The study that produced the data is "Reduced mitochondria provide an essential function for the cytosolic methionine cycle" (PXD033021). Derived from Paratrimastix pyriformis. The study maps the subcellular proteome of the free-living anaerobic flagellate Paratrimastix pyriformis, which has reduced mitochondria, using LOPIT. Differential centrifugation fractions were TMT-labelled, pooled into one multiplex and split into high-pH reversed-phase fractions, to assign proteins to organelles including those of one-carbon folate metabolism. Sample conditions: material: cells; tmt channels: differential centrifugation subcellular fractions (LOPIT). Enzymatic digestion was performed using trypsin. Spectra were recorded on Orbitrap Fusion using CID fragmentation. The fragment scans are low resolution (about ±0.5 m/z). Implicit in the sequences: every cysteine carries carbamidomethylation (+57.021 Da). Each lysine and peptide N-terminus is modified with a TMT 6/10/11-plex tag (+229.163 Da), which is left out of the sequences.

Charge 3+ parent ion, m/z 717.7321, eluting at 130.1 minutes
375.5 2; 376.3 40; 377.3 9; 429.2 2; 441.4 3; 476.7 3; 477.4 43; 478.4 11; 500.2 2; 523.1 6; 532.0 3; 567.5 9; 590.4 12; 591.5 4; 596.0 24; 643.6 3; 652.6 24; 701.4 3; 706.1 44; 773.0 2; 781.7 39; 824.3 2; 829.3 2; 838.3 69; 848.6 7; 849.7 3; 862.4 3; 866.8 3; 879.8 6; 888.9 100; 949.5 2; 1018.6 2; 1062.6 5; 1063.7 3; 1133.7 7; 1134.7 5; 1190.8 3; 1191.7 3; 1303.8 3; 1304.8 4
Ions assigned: 376.3 (y(1)); 377.3 (y(1) isotope); 477.4 (y(2)); 478.4 (y(2) isotope); 532.0 (b(8) 2+); 567.5 (b(9) 2+); 590.4 (y(3)); 591.5 (y(3) isotope); 596.0 (b(10) 2+); 652.6 (b(11) 2+); 781.7 (b(13) 2+); 838.3 (b(14) 2+); 848.6 (y(5)); 849.7 (y(5) isotope); 862.4 (b(6)); 888.9 (b(15) 2+); 949.5 (b(7)); 1018.6 (y(7)); 1062.6 (b(8)); 1063.7 (b(8) isotope); 1133.7 (b(9)); 1134.7 (b(9) isotope); 1190.8 (b(10)); 1191.7 (b(10) isotope); 1303.8 (b(11))
Suggested sequence: SSLTDESLAGLEEITK
Confidence: 99%
Share of listed intensity explained: 83%; From protein: Nucleolar protein 56 (PAPYR_10545, A0ABQ8UBD6); Position in protein: 1036-1051; Taxon: Paratrimastix pyriformis; Order not fixed by the main ion series: S1-E6